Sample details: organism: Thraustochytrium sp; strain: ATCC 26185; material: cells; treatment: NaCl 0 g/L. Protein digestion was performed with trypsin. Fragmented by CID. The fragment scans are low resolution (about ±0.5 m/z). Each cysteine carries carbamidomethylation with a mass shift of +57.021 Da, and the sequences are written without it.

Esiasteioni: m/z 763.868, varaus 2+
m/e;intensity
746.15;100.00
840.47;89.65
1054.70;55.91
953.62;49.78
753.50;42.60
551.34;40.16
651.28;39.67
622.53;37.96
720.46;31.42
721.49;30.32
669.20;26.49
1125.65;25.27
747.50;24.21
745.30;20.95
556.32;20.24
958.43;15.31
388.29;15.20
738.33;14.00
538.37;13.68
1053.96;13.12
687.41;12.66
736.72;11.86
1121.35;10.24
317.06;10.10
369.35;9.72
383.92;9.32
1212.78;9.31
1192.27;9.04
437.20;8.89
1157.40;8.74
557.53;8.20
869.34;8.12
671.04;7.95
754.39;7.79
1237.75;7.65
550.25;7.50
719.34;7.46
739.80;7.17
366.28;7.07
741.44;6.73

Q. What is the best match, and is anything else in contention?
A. EGAGSATLSMAYAAAR
Confidence in the match: high, 99%

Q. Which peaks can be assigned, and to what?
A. 840.47 = y8, 1054.70 = y10, 953.62 = y9, 753.50 = y7, 551.34 = y5, 622.53 = y6, 1125.65 = y11, 556.32 = b7-18, 958.43 = b11-18, 388.29 = y4, 687.41 = b8, 1212.78 = y12, 671.04 = y14(2+), 754.39 = y7 13C

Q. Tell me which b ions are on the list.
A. b8.